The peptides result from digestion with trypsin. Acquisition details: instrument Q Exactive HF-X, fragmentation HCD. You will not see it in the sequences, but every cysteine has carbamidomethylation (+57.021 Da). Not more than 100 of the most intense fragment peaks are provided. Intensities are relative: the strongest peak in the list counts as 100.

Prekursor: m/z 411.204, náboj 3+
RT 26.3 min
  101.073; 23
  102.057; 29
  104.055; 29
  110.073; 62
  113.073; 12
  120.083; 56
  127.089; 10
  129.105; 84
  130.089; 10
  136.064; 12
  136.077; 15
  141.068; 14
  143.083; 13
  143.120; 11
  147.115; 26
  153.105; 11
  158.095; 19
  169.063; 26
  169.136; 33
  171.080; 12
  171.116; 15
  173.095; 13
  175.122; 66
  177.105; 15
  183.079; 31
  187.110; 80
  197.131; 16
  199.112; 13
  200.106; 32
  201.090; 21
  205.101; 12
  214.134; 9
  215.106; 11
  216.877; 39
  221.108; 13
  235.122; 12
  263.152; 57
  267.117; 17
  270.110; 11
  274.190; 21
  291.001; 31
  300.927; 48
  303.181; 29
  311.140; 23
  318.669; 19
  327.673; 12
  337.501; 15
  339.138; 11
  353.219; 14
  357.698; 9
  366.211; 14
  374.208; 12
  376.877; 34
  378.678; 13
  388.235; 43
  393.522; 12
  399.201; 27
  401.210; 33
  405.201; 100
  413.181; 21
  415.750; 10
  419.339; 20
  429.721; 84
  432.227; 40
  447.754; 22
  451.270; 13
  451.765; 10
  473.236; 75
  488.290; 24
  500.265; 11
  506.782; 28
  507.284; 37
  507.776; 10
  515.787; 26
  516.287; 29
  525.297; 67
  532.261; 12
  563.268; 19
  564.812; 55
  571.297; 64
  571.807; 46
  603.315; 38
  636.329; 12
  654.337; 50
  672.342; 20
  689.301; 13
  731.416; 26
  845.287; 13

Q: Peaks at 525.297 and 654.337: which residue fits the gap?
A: gap=129.040; residue=glutamate (E); residue mass=129.043

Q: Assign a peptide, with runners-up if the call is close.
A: QGTSGFEHNVR
Estimated confidence: 99%

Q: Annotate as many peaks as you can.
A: 101.073 a1; 102.057 imm. E; 110.073 imm. H; 120.083 imm. F; 158.095 a2; 169.063 b2-NH3; 175.122 y1; 263.152 y4(2+); 270.110 b3-NH3; 274.190 y2; 318.669 y5-H2O(2+); 327.673 y5(2+); 388.235 y3; 401.210 y6(2+); 405.201 precursor-H2O(3+); 413.181 b5-H2O; 429.721 y7(2+); 473.236 y8(2+); 507.284 y4-H2O; 525.297 y4; 636.329 y5-H2O; 654.337 y5; 689.301 b7-H2O

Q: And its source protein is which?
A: Glutamyl aminopeptidase (pepA, A0AAW8R9U3, Carnobacterium divergens), residues 16 to 26.

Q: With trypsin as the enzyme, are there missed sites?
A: None present.

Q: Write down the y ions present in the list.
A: y1, y2, y3, y4, y5, y6, y7 and y8.

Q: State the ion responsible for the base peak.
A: The peak at m/z 405.201 comes from precursor-H2O(3+), that is, the whole peptide after loss of water.